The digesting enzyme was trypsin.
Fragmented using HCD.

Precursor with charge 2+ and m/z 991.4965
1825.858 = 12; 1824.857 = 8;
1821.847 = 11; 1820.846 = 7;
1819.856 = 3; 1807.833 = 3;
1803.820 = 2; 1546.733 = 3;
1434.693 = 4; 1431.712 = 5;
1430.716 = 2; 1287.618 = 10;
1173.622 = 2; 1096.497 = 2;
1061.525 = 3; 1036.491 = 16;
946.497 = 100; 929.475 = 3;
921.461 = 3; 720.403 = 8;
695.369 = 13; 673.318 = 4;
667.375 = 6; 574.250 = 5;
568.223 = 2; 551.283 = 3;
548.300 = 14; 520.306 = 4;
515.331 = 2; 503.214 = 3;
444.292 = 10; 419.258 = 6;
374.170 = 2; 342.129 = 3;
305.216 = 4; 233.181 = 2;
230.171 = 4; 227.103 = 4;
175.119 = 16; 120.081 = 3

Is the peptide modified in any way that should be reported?
Yes. What should be reported: a TMTpro tag on the N-terminus.

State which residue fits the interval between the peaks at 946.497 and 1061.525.
It works out to 115.028, which fits aspartate (D) (residue mass 115.027).

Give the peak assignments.
175.119 → y1 +R
444.292 → y4 +AVV
720.403 → y6 +FE
946.497 → y8 +PE
1061.525 → y9 +D
1287.618 → y11 +PE
1434.693 → y12 +F
419.258 → b1 +[TMTpro]-N
548.300 → b2 +E
695.369 → b3 +F
921.461 → b5 +PE
1036.491 → b6 +D
929.475 → y8-NH3
520.306 → a2
667.375 → a3
227.103 → internal PE
342.129 → internal PED
374.170 → internal EFP
503.214 → internal EFPE
568.223 → internal PEDPE
574.250 → internal PEFEA
673.318 → internal PEFEAV
120.081 → imm. F
305.216 → whole tag

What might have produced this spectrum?
[TMTpro]-NEFPEDPEFEAVVR
Estimated confidence: 99%

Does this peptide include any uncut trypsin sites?
Zero missed sites.

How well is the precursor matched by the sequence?
Since the calculated m/z is 991.4950, the error works out to +1.6 ppm.

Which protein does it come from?
Phosphatidylinositol 4-kinase type 2-alpha (PI4K2A, Q9BTU6), residues 102 to 115.